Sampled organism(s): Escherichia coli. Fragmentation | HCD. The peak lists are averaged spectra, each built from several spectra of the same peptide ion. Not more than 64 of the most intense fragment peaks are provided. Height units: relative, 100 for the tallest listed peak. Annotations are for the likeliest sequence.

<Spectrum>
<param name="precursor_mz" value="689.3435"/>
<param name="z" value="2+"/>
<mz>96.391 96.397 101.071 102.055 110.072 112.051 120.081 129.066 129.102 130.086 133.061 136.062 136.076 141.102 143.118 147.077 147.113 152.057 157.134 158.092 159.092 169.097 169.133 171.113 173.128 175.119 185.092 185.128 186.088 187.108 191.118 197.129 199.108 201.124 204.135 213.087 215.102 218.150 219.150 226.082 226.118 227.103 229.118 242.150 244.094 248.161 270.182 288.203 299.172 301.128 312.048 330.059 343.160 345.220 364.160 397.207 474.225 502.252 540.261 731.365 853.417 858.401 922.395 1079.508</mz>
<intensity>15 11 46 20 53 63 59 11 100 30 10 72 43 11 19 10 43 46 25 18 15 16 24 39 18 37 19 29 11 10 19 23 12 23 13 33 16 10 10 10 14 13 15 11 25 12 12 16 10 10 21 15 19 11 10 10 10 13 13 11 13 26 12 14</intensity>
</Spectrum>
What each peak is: y(1) at 147.113; y(2) at 248.161; y(7) at 853.417; y(9) at 1079.508; y(9)++ at 540.261; b(2) at 185.128; b(3) at 299.172; y(1)-H2O at 129.102; y(1)-NH3 at 130.086; a(2) at 157.134; PEH internal at 364.160; E immonium at 102.055; H immonium at 110.072; F immonium at 120.081; Y immonium at 136.076
First choice: IANPEHYFSATK - 90%
Modified residues: none | Elemental formula: C63H92N16O19 | Calculated mass: 1376.6725 Da | Matched intensity: 33%